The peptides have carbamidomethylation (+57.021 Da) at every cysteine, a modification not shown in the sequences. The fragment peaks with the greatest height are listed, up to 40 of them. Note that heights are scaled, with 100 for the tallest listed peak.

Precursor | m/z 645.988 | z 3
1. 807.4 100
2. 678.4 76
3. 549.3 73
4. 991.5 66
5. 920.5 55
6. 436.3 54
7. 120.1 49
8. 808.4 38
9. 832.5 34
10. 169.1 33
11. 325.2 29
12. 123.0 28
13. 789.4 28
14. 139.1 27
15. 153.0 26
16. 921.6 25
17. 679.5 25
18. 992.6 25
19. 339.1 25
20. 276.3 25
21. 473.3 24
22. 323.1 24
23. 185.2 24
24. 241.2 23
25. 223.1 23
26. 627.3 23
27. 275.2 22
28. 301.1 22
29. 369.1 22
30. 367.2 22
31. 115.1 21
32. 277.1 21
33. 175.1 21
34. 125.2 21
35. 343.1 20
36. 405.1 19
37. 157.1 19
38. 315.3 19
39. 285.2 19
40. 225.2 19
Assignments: 175.1: y1, 276.3: y2, 436.3: y3, 549.3: y4, 275.2: y4++, 678.4: y5, 807.4: y6, 920.5: y7, 991.5: y8, 343.1: b3, 832.5: b7, 473.3: b8++, 325.2: b3-H2O, 315.3: a3, 120.1: immonium F, 679.5: y5 iso1, 808.4: y6 iso1, 921.6: y7 iso1, 992.6: y8 iso1
Match: INDQDVFIALEELCTR, probability 0.99
PTMs: only the fixed ones | Molecular formula: C83H134N22O29S | Monoisotopic mass: 1934.9408 Da | Matched intensity: 62% | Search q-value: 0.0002 | Protein: Metalloprotease TldD homolog (tldD, P57478) | Protein positions: 16-31 | Measured neutral mass: 1934.942 Da

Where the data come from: Species sampled: Buchnera aphidicola str. APS (Acyrthosiphon pisum). Sample conditions: strain: APS (symbiont of Acyrthosiphon pisum); material: Buchnera cells isolated from pea aphids; host: Acyrthosiphon pisum line LSR1, 4th instar. Protease: trypsin. Source instrument: Orbitrap Fusion. The fragment scans are low resolution (about ±0.5 m/z).